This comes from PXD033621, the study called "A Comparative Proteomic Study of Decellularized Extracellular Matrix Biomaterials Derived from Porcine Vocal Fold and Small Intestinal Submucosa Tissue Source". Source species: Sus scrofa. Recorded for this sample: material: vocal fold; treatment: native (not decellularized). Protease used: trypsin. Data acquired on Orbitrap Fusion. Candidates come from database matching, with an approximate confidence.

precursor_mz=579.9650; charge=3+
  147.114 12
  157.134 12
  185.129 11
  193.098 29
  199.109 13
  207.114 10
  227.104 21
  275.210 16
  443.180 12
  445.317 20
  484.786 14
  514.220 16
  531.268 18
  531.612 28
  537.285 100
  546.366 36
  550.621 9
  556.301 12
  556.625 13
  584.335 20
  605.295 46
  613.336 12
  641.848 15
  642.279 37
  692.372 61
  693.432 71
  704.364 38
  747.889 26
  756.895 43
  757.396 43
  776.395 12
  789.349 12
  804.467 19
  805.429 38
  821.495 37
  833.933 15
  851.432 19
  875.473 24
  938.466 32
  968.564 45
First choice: AGPETDAQFQFTGIKK
Est. probability: 99%
Runners-up: none
Monoisotopic mass: 1736.8733 Da | Precursor error: -0.1 ppm | Backbone bonds with an ion: 14 of 15 | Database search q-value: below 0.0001 | From protein: ATP synthase membrane subunit k (ATP5MK, A0A4X1TN07) | Organism: Sus scrofa | Order taken from the database: G13-I14
Annotation:
537.29 y14+++
693.43 y6+
692.37 y12++
968.56 y8+
757.40 y13++ isotope
756.90 y13++
805.43 y14++
642.28 b7+
821.50 y7+
546.37 y5+
747.89 y13-H2O++
227.10 int. PE
445.32 y4+
584.34 y10++
804.47 y7-NH3+
275.21 y2+
514.22 int. PETDA
833.93 y15++
641.85 y11++
484.79 y8++
199.11 int. PE-CO
147.11 y1+
443.18 int. PETD